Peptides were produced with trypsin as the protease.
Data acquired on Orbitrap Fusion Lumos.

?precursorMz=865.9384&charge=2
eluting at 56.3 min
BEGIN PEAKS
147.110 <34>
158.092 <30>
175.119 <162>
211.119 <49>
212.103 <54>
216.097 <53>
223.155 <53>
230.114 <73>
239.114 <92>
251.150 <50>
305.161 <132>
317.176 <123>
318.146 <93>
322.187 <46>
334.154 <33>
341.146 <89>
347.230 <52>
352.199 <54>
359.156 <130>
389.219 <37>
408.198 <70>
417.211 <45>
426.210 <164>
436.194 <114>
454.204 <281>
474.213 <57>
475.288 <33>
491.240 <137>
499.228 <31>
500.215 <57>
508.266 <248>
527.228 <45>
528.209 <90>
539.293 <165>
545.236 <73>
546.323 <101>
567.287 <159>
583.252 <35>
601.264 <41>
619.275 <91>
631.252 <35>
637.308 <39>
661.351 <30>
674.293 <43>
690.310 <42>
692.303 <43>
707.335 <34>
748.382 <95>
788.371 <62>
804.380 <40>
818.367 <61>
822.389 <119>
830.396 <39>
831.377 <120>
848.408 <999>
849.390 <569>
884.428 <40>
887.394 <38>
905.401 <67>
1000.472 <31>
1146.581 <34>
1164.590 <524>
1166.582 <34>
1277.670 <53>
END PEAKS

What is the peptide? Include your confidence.
SQTHLPGYVSDAQSIK (99%)

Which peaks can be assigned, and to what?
[(147.110, "y1"), (216.097, "b2"), (318.146, "internal-PGY"), (347.230, "y3"), (352.199, "internal-THL"), (417.211, "internal-PGYV"), (426.210, "a4"), (436.194, "b4-18"), (454.204, "b4"), (475.288, "y4"), (539.293, "a5"), (546.323, "y5"), (567.287, "b5"), (619.275, "internal-PGYVSD"), (661.351, "y6"), (748.382, "y7"), (884.428, "b8"), (1146.581, "y11-18"), (1164.590, "y11"), (1277.670, "y12")]

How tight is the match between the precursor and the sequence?
Theoretical m/z = 865.9390, thus error = -0.7 ppm.

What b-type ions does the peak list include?
b2, b4, b5 and b8.

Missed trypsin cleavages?
The peptide contains none.

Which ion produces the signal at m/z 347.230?
The peak at m/z 347.230 is y3: the last 3 residues (SIK), charge 1+.